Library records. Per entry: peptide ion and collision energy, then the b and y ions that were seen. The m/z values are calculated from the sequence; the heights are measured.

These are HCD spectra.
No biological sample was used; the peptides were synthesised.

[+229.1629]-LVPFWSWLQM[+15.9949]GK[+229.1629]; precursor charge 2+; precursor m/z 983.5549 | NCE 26
343.254 <300> <b1>
376.276 <30> <y1>
433.297 <60> <y2>
442.323 <999> <b2>
580.333 <50> <y3>
686.444 <60> <b4>
708.391 <40> <y4>
762.897 <150> <y10^2>
812.431 <70> <y11^2>
821.475 <40> <y5>
872.523 <90> <b5>
959.555 <90> <b6>
1007.555 <60> <y6>
1094.587 <80> <y7>
1145.635 <30> <b7>
1258.719 <40> <b8>
1280.666 <40> <y8>
1386.777 <30> <b9>
1524.787 <599> <y10>
1533.812 <30> <b10>
1623.855 <50> <y11>

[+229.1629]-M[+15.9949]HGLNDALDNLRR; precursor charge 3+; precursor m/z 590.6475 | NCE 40
175.119 <999> <y1>
222.656 <40> <y3^2>
257.636 <180> <b2^2>
279.677 <909> <y4^2>
286.147 <200> <b3^2>
331.220 <50> <y2>
337.191 <60> <y5^2>
342.689 <40> <b4^2>
377.206 <90> <b1>
393.733 <70> <y6^2>
399.710 <100> <b5^2>
429.251 <739> <y7^2>
444.304 <20> <y3>
457.224 <140> <b6^2>
486.765 <40> <y8^2>
492.742 <20> <b7^2>
514.265 <80> <b2>
543.786 <40> <y9^2>
558.347 <200> <y4>
571.286 <300> <b3>
600.328 <60> <y10^2>
606.798 <80> <b9^2>
628.839 <130> <y11^2>
673.374 <100> <y5>
684.370 <50> <b4>
697.368 <180> <y12^2>
786.458 <50> <y6>
798.413 <80> <b5>
857.495 <120> <y7>
913.440 <50> <b6>
972.522 <30> <y8>
984.477 <10> <b7>
1086.565 <30> <y9>
1256.671 <30> <y11>
1393.729 <30> <y12>

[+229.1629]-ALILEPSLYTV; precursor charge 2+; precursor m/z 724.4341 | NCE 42
118.086 <40> <y1>
219.134 <240> <y2>
301.207 <270> <b1>
414.291 <689> <b2>
527.375 <999> <b3>
640.460 <719> <b4>
769.502 <979> <b5>
866.555 <50> <b6>
953.587 <160> <b7>
1066.671 <20> <b8>

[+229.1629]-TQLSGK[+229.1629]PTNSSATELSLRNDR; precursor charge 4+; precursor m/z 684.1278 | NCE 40
175.119 <999> <y1>
280.649 <33> <y4^2>
290.146 <49> <y2>
331.218 <197> <b1>
337.191 <33> <y5^2>
380.707 <49> <y6^2>
404.189 <115> <y3>
437.249 <426> <y7^2>
459.276 <311> <b2>
501.770 <33> <y8^2>
537.340 <917> <b6^2>
552.294 <33> <y9^2>
572.361 <180> <b3>
587.812 <33> <y10^2>
631.328 <49> <y11^2>
636.390 <115> <b8^2>
659.393 <131> <b4>
673.374 <131> <y5>
674.844 <65> <y12^2>
692.373 <49> <y17^3>
693.411 <180> <b9^2>
716.414 <98> <b5>
721.384 <65> <y18^3>
731.866 <65> <y13^2>
736.927 <131> <b10^2>
759.078 <65> <y19^3>
760.406 <33> <y6>
777.441 <16> <b18^3>
780.443 <197> <b11^2>
782.390 <65> <y14^2>
801.764 <98> <y20^3>
815.455 <49> <b19^3>
815.962 <147> <b12^2>
830.916 <344> <y15^2>
853.797 <393> <b20^3>
866.486 <115> <b13^2>
873.490 <33> <y7>
931.007 <180> <b14^2>
1002.533 <16> <y8>
1031.065 <16> <b16^2>
1038.056 <16> <y17^2>
1081.572 <49> <y18^2>
1103.580 <16> <y9>
1138.114 <33> <y19^2>
1174.617 <82> <y10>
1202.143 <131> <y20^2>

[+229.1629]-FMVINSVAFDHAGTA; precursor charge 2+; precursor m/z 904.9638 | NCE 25
377.239 <130> <b1>
456.220 <340> <y5>
508.279 <110> <b2>
571.247 <170> <y6>
607.348 <160> <b3>
718.315 <140> <y7>
720.432 <130> <b4>
745.887 <869> <b11^2>
781.405 <999> <b12^2>
789.353 <150> <y8>
809.916 <500> <b13^2>
834.474 <80> <b5>
860.440 <619> <b14^2>
921.507 <120> <b6>
975.453 <50> <y10>
1020.575 <170> <b7>
1089.496 <50> <y11>
1091.612 <210> <b8>
1202.580 <70> <y12>
1238.681 <160> <b9>
1301.648 <40> <y13>
1353.707 <370> <b10>
1432.689 <40> <y14>

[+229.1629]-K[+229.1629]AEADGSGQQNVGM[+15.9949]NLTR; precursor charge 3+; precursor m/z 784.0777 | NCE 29
175.119 <100> <y1>
276.167 <67> <y2>
294.218 <33> <b1^2>
329.736 <33> <b2^2>
394.258 <200> <b3^2>
429.776 <67> <b4^2>
487.290 <999> <b5^2>
503.294 <67> <y4>
515.800 <100> <b6^2>
559.316 <133> <b7^2>
587.827 <166> <b8^2>
651.856 <366> <b9^2>
707.350 <266> <y6>
715.886 <333> <b10^2>
772.907 <433> <b11^2>
787.508 <33> <b3>
806.419 <100> <y7>
822.441 <233> <b12^2>
850.952 <67> <b13^2>
920.462 <133> <y8>
973.572 <100> <b5>
1030.593 <33> <b6>
1048.520 <100> <y9>
1088.557 <33> <b17^2>
1117.625 <67> <b7>
1174.647 <67> <b8>
1302.705 <67> <b9>
1377.654 <133> <y13>

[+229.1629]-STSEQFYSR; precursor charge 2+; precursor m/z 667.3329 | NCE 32
175.119 <480> <y1>
262.151 <90> <y2>
317.202 <220> <b1>
418.250 <140> <b2>
425.214 <80> <y3>
505.282 <140> <b3>
572.283 <100> <y4>
634.325 <609> <b4>
700.341 <410> <y5>
762.383 <999> <b5>
829.384 <90> <y6>
909.452 <759> <b6>
916.416 <180> <y7>
1017.464 <300> <y8>
1072.515 <310> <b7>
1159.547 <290> <b8>

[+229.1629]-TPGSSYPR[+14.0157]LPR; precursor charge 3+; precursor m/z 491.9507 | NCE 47
175.119 <579> <y1>
272.172 <300> <y2>
326.716 <130> <y5^2>
331.218 <999> <b1>
385.256 <180> <y3>
408.248 <60> <y6^2>
451.764 <40> <y7^2>
485.292 <310> <b3>
495.280 <40> <y8^2>
523.791 <70> <y9^2>
572.324 <609> <b4>
601.840 <10> <b9^2>
652.425 <40> <y5>
659.356 <230> <b5>
822.419 <30> <b6>
1046.574 <10> <y9>
1143.627 <10> <y10>